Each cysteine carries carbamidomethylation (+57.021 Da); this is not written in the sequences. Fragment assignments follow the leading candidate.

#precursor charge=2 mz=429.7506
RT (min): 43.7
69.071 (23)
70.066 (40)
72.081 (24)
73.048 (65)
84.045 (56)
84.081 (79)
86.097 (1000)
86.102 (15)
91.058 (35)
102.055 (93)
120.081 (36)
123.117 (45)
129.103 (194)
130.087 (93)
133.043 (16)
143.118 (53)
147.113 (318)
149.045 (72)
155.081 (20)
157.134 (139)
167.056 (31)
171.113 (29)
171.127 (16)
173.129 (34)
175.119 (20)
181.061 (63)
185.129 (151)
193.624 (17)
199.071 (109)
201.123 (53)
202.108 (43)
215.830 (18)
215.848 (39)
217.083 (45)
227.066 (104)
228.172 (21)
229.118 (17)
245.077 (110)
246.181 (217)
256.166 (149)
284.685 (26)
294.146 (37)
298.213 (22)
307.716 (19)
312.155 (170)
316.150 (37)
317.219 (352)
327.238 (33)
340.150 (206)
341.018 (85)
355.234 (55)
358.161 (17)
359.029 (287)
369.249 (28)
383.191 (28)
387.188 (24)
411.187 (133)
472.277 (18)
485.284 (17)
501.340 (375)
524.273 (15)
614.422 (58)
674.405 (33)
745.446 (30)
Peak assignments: 72.081 immonium V, 84.045 immonium E-H2O, 84.081 immonium K-NH3, 86.097 immonium L/I, 102.055 a1, 129.103 y1-H2O, 130.087 y1-NH3, 143.118 internal-AV-CO, 147.113 y1, 157.134 internal-IA-CO, 171.113 internal-AV, 185.129 internal-IA, 201.123 internal-DI-CO, 217.083 a2, 227.066 b2-H2O, 228.172 y2-H2O, 229.118 internal-DI, 245.077 b2, 246.181 y2, 256.166 internal-AIA, 298.213 internal-IAI, 307.716 y6²⁺, 317.219 y3, 340.150 b3-H2O, 355.234 internal-AIAV, 358.161 b3, 369.249 internal-IAIA, 411.187 b4-H2O, 501.340 y5, 524.273 b5-H2O, 614.422 y6
Top candidate: EDIAIAVK (0.99)
Modified residues: none
Error: +0.9 ppm
Backbone bonds with an ion: 5 of 7
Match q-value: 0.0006
Protein: Flagellar associated protein (Esi_0126_0019, D8LDT0)
Position in protein: 190-197
Taxon: Ectocarpus siliculosus
Neutral mass: 857.487 Da
Order not shown by the fragments: E1-D2, A4-I5

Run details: Source organism: Ectocarpus siliculosus. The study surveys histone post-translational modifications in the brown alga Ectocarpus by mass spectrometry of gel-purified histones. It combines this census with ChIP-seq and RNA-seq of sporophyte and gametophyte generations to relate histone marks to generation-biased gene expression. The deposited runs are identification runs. Sample conditions: strain: Ec32; material: histones from isolated nuclei; extract: acid-extracted histones, SDS-PAGE gel band, protease digest. Digestion was done with trypsin. The spectra come from Q Exactive HF-X, and fragmentation was by HCD.